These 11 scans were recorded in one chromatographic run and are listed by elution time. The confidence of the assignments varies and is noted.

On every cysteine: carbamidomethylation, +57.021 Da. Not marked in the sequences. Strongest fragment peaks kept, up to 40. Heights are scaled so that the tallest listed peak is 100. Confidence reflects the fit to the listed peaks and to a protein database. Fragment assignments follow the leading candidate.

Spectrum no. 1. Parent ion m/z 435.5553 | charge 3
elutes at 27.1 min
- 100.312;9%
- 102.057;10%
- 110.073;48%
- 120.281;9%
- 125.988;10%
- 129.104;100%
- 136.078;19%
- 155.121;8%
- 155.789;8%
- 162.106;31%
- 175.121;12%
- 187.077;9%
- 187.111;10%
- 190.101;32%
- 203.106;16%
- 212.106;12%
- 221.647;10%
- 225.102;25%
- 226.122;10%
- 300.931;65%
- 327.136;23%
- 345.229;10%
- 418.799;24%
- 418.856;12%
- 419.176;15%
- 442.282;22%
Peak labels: no assignments
Proposed sequence: no reliable match

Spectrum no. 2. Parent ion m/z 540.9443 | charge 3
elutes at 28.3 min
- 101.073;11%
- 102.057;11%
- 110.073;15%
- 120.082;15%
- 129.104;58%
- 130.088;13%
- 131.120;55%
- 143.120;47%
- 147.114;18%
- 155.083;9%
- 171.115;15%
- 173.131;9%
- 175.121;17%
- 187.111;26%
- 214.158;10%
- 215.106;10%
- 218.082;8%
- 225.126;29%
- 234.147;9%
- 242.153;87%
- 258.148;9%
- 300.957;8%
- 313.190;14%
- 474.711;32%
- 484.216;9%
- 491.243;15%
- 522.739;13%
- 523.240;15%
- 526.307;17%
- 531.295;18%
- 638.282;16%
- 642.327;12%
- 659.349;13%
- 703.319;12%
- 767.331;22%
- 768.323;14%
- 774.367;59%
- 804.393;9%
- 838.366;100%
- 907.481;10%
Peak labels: {"Q immonium": 101.073, "E immonium": 102.057, "F immonium": 120.082, "y1-H2O": 129.104, "y1-NH3": 130.088, "a2": 143.120, "y1": 147.114, "b2": 171.115, "y2-NH3": 258.148, "y4": 531.295, "y5-NH3": 642.327, "y5": 659.349, "b7": 804.393}
Proposed sequence: GIFKENDSAQQQQK
Estimated probability: 0.90
Backbone bonds with an ion: 5 of 13
Further peaks fit a co-eluting peptide: IQAEM(ox)ANMR (2+, m/z 540.26): y1 175.121, b2 242.153, b3 313.190, y4 491.243, y5 638.282, y6 767.331, y7 838.366

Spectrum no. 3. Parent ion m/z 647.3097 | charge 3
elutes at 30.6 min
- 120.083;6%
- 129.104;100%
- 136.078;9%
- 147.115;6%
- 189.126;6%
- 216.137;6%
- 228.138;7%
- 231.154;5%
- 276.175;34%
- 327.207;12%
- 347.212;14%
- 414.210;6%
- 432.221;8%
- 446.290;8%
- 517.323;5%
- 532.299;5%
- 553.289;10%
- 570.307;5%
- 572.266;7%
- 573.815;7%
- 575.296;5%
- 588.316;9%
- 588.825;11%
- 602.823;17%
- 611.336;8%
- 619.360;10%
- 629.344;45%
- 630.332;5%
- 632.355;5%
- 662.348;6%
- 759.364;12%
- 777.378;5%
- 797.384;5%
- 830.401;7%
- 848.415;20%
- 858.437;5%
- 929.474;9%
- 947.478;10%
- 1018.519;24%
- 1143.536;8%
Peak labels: no assignments
Proposed sequence: unknown

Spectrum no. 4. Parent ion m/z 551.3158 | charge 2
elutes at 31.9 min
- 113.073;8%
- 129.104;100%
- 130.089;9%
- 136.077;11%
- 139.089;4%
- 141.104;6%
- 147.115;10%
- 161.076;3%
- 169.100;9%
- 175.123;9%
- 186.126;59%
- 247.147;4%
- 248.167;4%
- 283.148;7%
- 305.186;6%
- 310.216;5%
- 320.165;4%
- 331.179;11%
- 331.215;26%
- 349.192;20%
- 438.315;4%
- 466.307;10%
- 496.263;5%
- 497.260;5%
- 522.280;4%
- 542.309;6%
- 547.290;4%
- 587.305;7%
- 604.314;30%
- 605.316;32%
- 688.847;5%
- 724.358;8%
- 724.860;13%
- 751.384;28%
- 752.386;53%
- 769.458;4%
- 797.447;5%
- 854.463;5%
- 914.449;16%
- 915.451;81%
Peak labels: no assignments
Proposed sequence: not identified

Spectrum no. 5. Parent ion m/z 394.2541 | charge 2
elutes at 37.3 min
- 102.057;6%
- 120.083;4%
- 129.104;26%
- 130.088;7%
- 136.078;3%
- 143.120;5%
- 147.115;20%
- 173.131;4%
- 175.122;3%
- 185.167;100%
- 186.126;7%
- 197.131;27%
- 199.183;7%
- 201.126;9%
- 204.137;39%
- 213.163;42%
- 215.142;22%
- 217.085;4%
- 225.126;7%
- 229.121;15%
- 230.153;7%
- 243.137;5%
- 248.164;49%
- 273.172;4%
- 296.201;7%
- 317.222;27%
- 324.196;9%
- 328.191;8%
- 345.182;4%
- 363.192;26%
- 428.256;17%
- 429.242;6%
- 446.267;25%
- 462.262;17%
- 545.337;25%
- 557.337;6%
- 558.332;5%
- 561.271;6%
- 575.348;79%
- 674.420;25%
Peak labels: {"y1-H2O": 129.104, "y1-NH3": 130.088, "y1": 147.115, "a2": 185.167, "b2": 213.163, "internal-DT": 217.085, "y2-H2O": 230.153, "y2": 248.164, "internal-LVD": 328.191, "y3-H2O": 345.182, "y3": 363.192, "internal-LVDT": 429.242, "y4": 462.262, "y5-H2O": 557.337, "y5": 575.348, "y6": 674.420}
Proposed sequence: IVLVDTK
Estimated probability: 0.98
Backbone bonds with an ion: 6 of 6

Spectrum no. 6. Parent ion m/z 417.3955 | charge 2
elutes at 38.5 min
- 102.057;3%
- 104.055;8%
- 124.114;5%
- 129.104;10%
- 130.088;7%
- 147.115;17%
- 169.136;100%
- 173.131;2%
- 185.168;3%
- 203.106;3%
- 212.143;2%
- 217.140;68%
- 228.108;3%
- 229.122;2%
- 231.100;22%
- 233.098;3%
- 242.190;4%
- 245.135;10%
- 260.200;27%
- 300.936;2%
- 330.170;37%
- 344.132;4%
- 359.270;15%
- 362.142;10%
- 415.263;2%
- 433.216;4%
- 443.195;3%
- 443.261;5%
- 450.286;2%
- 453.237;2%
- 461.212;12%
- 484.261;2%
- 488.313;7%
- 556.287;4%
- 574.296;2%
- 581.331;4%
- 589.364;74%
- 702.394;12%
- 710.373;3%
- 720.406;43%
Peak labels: no assignments
Proposed sequence: not identified

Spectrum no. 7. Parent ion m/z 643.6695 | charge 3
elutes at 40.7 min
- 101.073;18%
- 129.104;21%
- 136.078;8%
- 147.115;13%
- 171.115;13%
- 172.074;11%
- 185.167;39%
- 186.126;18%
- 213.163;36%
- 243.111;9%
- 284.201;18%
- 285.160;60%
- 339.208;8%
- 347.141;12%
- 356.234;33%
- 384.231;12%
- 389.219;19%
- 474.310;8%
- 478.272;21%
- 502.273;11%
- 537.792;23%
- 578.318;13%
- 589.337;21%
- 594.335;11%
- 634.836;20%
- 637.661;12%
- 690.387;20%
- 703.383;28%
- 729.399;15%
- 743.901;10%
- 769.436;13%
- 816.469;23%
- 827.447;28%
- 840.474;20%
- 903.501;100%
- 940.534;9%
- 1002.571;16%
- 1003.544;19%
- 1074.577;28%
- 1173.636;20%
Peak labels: {"a1": 101.073, "y1": 147.115, "y12-H2O++": 634.836, "parent-H2O+++": 637.661, "y14++": 743.901}
Proposed sequence: QQGEAEIAKGEQELAEAK
Estimated probability: 0.45

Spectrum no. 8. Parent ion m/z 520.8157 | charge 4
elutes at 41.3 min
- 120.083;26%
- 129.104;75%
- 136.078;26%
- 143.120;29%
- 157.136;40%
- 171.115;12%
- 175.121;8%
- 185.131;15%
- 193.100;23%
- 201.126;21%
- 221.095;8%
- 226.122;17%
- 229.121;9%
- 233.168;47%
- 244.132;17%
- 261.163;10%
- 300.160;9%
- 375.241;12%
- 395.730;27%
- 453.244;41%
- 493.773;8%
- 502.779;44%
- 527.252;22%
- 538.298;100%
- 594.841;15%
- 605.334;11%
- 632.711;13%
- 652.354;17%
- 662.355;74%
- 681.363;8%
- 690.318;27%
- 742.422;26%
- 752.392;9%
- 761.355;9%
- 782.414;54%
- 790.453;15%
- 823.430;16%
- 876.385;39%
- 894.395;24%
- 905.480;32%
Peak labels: no assignments
Proposed sequence: unidentified

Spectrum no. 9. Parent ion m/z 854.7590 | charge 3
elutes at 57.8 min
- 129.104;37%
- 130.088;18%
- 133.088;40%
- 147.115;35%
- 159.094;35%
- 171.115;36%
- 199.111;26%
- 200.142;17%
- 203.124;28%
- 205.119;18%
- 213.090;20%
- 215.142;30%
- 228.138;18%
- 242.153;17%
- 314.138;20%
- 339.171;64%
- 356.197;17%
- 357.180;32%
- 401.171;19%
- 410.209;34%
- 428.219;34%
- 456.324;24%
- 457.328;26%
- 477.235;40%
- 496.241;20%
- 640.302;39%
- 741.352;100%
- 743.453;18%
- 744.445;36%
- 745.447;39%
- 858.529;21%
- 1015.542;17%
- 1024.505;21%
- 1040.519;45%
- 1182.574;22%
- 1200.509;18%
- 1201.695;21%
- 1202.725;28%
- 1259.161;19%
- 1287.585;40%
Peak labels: no assignments
Proposed sequence: unknown

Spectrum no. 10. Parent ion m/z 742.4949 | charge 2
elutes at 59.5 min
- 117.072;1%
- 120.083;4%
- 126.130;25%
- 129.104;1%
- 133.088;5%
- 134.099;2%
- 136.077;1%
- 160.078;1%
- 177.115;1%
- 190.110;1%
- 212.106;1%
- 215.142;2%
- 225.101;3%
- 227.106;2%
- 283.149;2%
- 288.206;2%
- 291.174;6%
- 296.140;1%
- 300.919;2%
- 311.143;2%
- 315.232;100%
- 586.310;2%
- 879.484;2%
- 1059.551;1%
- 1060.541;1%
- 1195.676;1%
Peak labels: no assignments
Proposed sequence: not identified

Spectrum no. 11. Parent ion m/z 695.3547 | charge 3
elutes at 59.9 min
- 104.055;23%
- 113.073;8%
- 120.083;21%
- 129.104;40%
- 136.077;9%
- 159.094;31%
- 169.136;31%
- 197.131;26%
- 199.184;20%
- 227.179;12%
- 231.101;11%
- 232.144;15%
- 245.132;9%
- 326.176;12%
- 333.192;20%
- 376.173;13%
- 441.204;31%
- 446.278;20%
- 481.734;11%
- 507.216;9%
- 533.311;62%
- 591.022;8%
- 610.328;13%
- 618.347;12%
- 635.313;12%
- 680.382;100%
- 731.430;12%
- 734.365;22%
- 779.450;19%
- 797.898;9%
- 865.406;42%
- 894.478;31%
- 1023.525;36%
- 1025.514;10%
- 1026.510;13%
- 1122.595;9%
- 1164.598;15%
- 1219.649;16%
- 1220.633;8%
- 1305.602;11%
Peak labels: no assignments
Proposed sequence: no reliable match

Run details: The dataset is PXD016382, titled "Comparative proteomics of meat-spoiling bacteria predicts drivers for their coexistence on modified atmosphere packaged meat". The proteins underwent trypsin digestion. Measured on Q Exactive HF-X (HCD).